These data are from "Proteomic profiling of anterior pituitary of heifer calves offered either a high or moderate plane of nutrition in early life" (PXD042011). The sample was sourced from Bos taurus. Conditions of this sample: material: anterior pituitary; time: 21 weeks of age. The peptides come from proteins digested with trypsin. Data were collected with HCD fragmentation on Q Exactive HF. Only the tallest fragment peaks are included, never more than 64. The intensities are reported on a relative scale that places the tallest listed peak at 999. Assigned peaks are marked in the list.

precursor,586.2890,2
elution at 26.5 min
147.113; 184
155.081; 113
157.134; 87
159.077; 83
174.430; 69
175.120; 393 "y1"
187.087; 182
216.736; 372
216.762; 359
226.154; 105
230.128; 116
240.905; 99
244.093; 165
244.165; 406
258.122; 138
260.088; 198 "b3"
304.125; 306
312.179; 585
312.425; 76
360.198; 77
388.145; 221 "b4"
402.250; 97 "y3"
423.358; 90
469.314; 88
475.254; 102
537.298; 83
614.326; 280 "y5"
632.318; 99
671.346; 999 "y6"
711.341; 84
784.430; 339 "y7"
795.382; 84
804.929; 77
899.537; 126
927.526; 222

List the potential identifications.
1) SGDQLGPDNLR, probability 99%

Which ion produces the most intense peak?
Peak m/z 671.346 -> y6: the last 6 residues (GPDNLR), charge 1+.

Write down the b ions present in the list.
b3 and b4.

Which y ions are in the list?
y1, y3, y5, y6 and y7.

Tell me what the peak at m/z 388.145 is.
At m/z 388.145: b4, corresponding to the first 4 residues (SGDQ), charge 1+.